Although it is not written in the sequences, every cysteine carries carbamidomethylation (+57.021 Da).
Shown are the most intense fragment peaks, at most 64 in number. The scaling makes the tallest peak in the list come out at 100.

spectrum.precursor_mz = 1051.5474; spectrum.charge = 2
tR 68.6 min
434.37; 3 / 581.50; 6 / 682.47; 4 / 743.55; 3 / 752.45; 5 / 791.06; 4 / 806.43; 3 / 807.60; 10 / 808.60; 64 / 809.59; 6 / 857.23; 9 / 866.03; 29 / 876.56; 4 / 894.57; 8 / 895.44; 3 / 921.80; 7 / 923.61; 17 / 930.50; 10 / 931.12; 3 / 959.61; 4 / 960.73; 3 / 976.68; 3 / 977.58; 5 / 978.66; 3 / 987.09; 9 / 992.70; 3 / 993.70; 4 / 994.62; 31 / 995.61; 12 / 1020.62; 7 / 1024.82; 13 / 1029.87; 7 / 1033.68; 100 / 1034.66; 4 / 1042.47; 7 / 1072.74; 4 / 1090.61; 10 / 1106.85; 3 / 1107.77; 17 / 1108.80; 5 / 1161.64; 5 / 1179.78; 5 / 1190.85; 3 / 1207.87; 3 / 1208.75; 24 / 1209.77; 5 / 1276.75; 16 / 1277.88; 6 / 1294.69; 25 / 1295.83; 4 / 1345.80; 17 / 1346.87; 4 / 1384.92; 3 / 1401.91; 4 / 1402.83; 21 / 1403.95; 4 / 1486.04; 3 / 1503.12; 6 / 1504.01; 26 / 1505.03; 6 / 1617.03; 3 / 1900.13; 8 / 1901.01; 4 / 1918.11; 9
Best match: ELENITGHTIADSTGEIK[+8.0142]R[+10.0083]
Match probability: 0.99
Chemical formula: C75[13C]12H146N20[15N]6O33
Species: Staphylococcus aureus
Measured neutral mass: 2101.080 Da
Residues the ladder does not order: S13-E16, I17-K18
Labelled peaks:
434.37  y(3) +IK[+8.0142]R[+10.0083]
808.60  y(7)
923.61  y(8) +D
994.62  y(9) +A
1107.77  y(10) +I
1208.75  y(11) +T
1345.80  y(12) +H
1402.83  y(13) +G
1504.01  y(14) +T
752.45  y(14)^2
1617.03  y(15) +I
866.03  y(16)^2 +N
930.50  y(17)^2 +E
987.09  y(18)^2 +L
894.57  b(8)
995.61  b(9) +T
1179.78  b(11) +IA
1294.69  b(12) +D
1918.11  b(18)
959.61  b(18)^2
976.68  y(9)-18
1190.85  y(11)-18
1384.92  y(13)-18
1486.04  y(14)-18
743.55  y(14)-18^2
857.23  y(16)-18^2
581.50  b(5)-18
682.47  b(6)-18
876.56  b(8)-18
1161.64  b(11)-18
1276.75  b(12)-18
1900.13  b(18)-18
1090.61  b(10)-18 or y(10)-17
809.59  y(7)+i
895.44  b(8)+i
1209.77  y(11)+i
1277.88  b(12)-18+i
1295.83  b(12)+i
1346.87  y(12)+i
1403.95  y(13)+i
1505.03  y(14)+i

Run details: The sample was prepared from Staphylococcus aureus subsp. aureus str. Newman. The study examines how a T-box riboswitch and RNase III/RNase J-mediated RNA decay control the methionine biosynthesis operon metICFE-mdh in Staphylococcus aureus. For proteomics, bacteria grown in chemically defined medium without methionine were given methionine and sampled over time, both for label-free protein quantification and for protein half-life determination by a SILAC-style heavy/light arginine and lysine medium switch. The protease used was trypsin. How were the ions fragmented? By CID. The fragment scans are low resolution (about ±0.5 m/z).